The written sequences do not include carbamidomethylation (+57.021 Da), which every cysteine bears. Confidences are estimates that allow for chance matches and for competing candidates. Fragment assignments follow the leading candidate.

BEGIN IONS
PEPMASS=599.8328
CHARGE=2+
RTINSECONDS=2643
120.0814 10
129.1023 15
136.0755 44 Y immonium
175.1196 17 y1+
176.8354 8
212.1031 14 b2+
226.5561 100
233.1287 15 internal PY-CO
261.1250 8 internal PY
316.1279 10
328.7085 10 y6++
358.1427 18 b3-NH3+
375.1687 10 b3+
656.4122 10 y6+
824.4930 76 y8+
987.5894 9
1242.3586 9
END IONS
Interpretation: NPYPAPITVAR
Posterior probability: 0.90
Alternatives: none found
Calculated mass: 1197.6506 Da
Mass error: +0.4 ppm
Share of listed intensity explained: 58%
Cleavages seen: 4 of 10
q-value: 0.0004
Precursor neutral mass: 1197.651 Da
Stretches of unproven order: N1-P2, P4-A5, P6-A10

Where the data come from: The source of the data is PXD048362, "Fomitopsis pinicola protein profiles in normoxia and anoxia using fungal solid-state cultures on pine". Sample from Fomitopsis pinicola. The protease used was trypsin. For these measurements the instrument was Orbitrap Exploris 480.